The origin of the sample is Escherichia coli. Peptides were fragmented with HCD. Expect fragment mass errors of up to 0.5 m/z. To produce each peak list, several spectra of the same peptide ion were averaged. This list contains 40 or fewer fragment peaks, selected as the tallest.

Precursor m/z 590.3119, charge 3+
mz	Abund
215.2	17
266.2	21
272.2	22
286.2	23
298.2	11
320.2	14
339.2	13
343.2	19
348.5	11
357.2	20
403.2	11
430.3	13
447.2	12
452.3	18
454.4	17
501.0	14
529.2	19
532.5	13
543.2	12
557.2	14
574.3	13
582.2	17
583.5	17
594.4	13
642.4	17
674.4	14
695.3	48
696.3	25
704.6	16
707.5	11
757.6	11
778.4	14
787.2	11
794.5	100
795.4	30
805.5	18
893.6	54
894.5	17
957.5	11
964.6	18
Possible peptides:
#1 IDGVFGDTAVVNEWL(+6)K: almost certain
PTMs: a heavy SILAC label on L15
Matched intensity: 54%
Protein match: ABC transporter arginine-binding protein 1 (artJ, P30860)
Location: 168-183
Species: Escherichia coli
Order not fixed by the main ion series: I1-G3, V4-T8, N12-E13, L15-K16
What each peak is: 794.5: y6, 893.6: y7, 695.3: y5, 795.4: y6+i, 696.3: y5+i, 286.2: b3, 266.2: y2, 357.2: a4, 964.6: y8, 452.3: y3, 805.5: b8, 894.5: y7+i, 348.5: y5^2, 403.2: b8^2, 957.5: b10-H2O